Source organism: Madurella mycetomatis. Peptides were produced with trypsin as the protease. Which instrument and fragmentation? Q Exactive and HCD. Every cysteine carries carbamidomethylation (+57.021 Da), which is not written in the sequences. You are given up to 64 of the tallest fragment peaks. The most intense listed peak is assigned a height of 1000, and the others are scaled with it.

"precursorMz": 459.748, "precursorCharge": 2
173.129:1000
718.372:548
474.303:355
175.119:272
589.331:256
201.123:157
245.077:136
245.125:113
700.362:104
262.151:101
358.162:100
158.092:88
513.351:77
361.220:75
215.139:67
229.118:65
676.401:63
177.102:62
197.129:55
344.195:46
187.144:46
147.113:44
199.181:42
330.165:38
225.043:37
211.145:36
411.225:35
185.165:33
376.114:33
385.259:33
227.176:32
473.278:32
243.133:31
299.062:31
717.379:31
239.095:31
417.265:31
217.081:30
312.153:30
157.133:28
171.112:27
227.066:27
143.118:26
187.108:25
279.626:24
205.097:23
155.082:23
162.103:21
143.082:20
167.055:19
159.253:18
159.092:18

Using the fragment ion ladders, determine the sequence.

Given a precursor m/z of 459.748 and a charge of 2+, the neutral mass equals 917.481 Da.

y series from the C-terminal end, starting value H2O + H+ (19.018):
y1 175.119: +156.101 = R
y2 262.151: +87.032 = S
y3 361.220: +99.069 = V
y4 474.303: +113.083 = L/I
y5 589.331: +115.028 = D
y6 718.372: +129.041 = E
MH+ - last y ion: 200.12 = possibly L/I + S, or T + V

From a start of one proton (1.007), the b ions read from the N-terminal end:
b2 201.123: +200.116 = possibly L/I + S, or T + V
b3 330.165: +129.042 = E

Combined: <gap 200.116>EDLVSR. These steps give only the mass of each gap. Any L could be I.

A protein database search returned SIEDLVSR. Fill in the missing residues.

200.116: SI, 200.116 by calculation
Total: 917.482 Da calculated, 917.481 Da from the precursor.

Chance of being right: 99%
Peak labels: 158.092 [y1-NH3+], 173.129 [a2+], 175.119 [y1+], 187.108 [VS internal], 201.123 [b2+], 215.139 [IE-CO internal], 217.081 [ED-CO internal], 227.066 [ED-H2O internal], 229.118 [DL internal], 243.133 [IE internal], 245.077 [ED internal], 245.125 [y2-NH3+], 262.151 [y2+], 312.153 [b3-H2O+], 330.165 [b3+], 344.195 [y3-NH3+], 358.162 [IED internal], 361.220 [y3+], 474.303 [y4+], 589.331 [y5+], 700.362 [y6-H2O+], 718.372 [y6+]